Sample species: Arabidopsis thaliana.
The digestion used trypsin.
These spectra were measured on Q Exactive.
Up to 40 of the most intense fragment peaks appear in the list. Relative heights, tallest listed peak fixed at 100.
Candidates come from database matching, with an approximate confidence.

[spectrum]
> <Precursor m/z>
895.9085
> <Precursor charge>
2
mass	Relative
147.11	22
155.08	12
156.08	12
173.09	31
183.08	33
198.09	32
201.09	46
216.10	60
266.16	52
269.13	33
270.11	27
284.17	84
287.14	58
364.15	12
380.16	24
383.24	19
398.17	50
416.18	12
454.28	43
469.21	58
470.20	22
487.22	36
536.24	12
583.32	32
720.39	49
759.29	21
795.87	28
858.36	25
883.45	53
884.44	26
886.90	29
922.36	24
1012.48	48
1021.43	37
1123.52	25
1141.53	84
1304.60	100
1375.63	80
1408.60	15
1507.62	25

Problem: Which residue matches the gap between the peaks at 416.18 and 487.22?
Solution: The match is alanine (A): gap 71.04, residue mass 71.04.

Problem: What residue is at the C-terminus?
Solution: Lysine, symbol K.

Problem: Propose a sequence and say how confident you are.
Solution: {"EASQAYEEYHEAVHK": 0.99}

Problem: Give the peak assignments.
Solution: 147.11 is y(1); 173.09 is a(2); 183.08 is b(2)-18; 198.09 is int(SQ-18); 201.09 is b(2); 216.10 is int(SQ); 266.16 is y(2)-18; 269.13 is int(ASQ-18); 270.11 is b(3)-18; 284.17 is y(2); 287.14 is int(ASQ); 364.15 is int(AYE); 383.24 is y(3); 398.17 is b(4)-18; 416.18 is b(4); 454.28 is y(4); 469.21 is b(5)-18; 487.22 is b(5); 583.32 is y(5); 720.39 is y(6); 795.87 is y(13)^2; 883.45 is y(7); 886.90 is precursor-18^2; 1012.48 is y(8); 1123.52 is y(9)-18; 1141.53 is y(9); 1304.60 is y(10); 1375.63 is y(11); 1507.62 is b(13)

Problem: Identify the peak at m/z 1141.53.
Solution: At m/z 1141.53 the ion is y(9), which denotes the last 9 residues (EEYHEAVHK), charge 1+.

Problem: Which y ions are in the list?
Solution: y1, y2, y3, y4, y5, y6, y7, y8, y9, y10, y11 and y13.

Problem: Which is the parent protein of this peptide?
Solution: TSA1-like protein (NAI2, Q9LSB4), residues 728 to 742; it is shared, with other genes numbering 2.

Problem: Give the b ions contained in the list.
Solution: b2, b4, b5 and b13.